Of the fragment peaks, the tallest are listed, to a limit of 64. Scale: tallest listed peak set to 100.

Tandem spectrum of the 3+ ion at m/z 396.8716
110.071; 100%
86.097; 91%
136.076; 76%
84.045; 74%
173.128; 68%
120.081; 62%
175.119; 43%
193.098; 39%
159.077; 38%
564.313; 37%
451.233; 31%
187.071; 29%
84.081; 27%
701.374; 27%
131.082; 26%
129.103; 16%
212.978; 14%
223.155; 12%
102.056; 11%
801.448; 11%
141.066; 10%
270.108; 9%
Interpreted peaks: 110.071 (H immonium), 86.097 (L/I immonium), 84.045 (E-H2O immonium), 120.081 (F immonium), 175.119 (y1), 159.077 (b2), 564.313 (y4), 451.233 (y3), 187.071 (GE internal), 701.374 (y5), 131.082 (a2), 102.056 (E immonium), 141.066 (b2-H2O), 270.108 (b3-H2O)
Proposed peptide: TGETVHLFER (prob. 0.99)
Elemental formula: C52H81N15O17; Monoisotopic mass: 1187.5935 Da; Explained intensity: 69%; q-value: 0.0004; Order not shown by the fragments: T1-G2, E3-V5, F8-E9

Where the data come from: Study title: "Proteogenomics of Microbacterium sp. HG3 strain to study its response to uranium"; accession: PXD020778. The analysed material came from Microbacterium sp. Recorded for this sample: strain: HG3. The peptides result from digestion with trypsin. The experiment used Q Exactive HF as its mass spectrometer.